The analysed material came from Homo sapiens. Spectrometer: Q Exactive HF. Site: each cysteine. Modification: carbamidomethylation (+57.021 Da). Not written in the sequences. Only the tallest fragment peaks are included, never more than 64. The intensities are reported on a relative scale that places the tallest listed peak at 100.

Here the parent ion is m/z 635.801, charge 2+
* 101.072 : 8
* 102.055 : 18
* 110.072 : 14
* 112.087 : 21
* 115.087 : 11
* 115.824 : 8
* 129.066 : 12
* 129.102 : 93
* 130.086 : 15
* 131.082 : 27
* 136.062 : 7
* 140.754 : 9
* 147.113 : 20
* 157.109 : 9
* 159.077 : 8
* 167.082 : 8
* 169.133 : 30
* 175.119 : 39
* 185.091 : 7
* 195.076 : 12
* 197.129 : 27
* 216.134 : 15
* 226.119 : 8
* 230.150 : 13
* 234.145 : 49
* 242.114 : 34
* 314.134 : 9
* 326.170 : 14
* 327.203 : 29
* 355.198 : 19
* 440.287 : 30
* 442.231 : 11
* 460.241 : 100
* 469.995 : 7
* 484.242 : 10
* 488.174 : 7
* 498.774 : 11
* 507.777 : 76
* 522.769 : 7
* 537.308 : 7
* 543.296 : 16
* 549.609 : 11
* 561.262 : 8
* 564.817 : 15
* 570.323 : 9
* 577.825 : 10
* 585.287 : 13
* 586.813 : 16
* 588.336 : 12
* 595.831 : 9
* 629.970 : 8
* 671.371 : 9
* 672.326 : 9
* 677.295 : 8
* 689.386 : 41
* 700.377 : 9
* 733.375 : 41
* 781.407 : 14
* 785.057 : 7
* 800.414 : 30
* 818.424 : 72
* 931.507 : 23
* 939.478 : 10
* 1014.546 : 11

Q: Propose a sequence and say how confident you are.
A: SAT(+79.97)LETKPESK
Confidence: confident

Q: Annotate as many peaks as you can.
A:
| m/z | ion |
|---|---|
| 102.055 | Imm-E |
| 129.102 | y1-H2O |
| 130.086 | y1-NH3 |
| 131.082 | a2 |
| 147.113 | y1 |
| 159.077 | b2 |
| 216.134 | y2-H2O |
| 230.150 | internal TK |
| 234.145 | y2 |
| 242.114 | b3-H3PO4 |
| 314.134 | internal PES |
| 327.203 | internal TKP |
| 355.198 | b4-H3PO4 |
| 442.231 | y4-H2O |
| 460.241 | y4 |
| 484.242 | b5-H3PO4 |
| 507.777 | y9-H3PO4++ |
| 543.296 | y10-H3PO4++ |
| 570.323 | y5-H2O |
| 585.287 | b6-H3PO4 |
| 586.813 | parent-H3PO4++ |
| 588.336 | y5 |
| 671.371 | y6-H2O |
| 689.386 | y6 |
| 800.414 | y7-H2O |
| 818.424 | y7 |
| 931.507 | y8 |
| 939.478 | b9-H3PO4 |
| 1014.546 | y9-H3PO4 |

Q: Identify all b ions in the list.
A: b2.

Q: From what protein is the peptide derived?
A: Interferon gamma receptor 1 (IFNGR1, P15260), residues 293 to 303.

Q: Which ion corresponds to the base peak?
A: m/z 460.241 is identified as y4, representing the last 4 residues (PESK), charge 1+.